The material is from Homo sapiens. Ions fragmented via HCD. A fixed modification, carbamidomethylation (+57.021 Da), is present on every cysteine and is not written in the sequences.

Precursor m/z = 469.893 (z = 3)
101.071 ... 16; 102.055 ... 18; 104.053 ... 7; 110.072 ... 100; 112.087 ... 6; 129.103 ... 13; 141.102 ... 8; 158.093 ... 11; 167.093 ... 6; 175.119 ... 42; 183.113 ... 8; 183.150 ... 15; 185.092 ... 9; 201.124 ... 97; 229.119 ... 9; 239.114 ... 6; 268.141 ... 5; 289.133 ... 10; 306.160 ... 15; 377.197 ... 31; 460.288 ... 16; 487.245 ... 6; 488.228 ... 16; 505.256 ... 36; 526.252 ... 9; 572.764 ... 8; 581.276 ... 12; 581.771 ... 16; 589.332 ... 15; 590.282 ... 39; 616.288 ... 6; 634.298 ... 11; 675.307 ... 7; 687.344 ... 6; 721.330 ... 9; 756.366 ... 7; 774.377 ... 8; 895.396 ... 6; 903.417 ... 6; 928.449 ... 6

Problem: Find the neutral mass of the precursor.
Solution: M = (m/z − 1.00728) × 3 = 1406.657 Da.

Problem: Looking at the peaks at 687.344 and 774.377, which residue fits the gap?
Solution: A gap of 87.033 fits serine (S), residue mass 87.032.

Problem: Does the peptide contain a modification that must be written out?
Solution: No modifications to list.

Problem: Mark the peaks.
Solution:
175.119: y1 +R
306.160: y2 +M
377.197: y3 +A
505.256: y4 +Q
634.298: y5 +E
721.330: y6 +S
895.396: y8 +SS
526.252: y9^2 +R
590.282: y10^2 +Q
229.119: b2 +DL
687.344: b6
774.377: b7 +S
903.417: b8 +E
158.093: y1-NH3
289.133: y2-NH3
487.245: y4-H2O
488.228: y4-NH3
616.288: y5-H2O
581.276: y10-H2O^2
581.771: y10-NH3^2
756.366: b7-H2O
201.124: a2
101.071: immonium Q
102.055: immonium E
104.053: immonium M
112.087: immonium R-NH3

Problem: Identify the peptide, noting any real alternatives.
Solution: {"DLQRSSSEQAMR": "almost certain"}

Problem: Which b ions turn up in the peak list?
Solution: b2, b6, b7 and b8.

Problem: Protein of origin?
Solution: C-C chemokine receptor type 7 (CCR7, P32248), residues 198 to 209.

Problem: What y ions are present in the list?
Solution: y1, y2, y3, y4, y5, y6, y8, y9 and y10.

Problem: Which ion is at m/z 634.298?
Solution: m/z 634.298, ion y5, the last 5 residues (EQAMR), charge 1+.